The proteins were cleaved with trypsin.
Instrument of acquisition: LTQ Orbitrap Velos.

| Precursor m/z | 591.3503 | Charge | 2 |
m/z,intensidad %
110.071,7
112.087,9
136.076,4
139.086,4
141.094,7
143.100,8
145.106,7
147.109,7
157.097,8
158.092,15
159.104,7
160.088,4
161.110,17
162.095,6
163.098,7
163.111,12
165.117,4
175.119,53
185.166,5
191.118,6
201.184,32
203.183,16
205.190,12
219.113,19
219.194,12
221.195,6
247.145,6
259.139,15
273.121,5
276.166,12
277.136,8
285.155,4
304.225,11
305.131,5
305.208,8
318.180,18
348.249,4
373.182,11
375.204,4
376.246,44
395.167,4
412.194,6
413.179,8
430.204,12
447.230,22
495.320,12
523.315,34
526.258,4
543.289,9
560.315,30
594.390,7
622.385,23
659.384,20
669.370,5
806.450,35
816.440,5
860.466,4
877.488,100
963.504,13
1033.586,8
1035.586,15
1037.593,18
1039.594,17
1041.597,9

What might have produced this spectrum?
(itraq8)-AFVIGNTR
Chance of being right: 99%

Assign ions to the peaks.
[(112.087, "Imm-R-NH3"), (158.092, "y1-NH3"), (175.119, "y1"), (247.145, "FV internal"), (259.139, "y2-NH3"), (273.121, "GNT internal"), (276.166, "y2"), (285.155, "IGN internal"), (348.249, "a1"), (373.182, "y3-NH3"), (376.246, "b1"), (430.204, "y4-NH3"), (447.230, "y4"), (495.320, "a2"), (523.315, "b2"), (543.289, "y5-NH3"), (560.315, "y5"), (594.390, "a3"), (622.385, "b3"), (659.384, "y6"), (806.450, "y7")]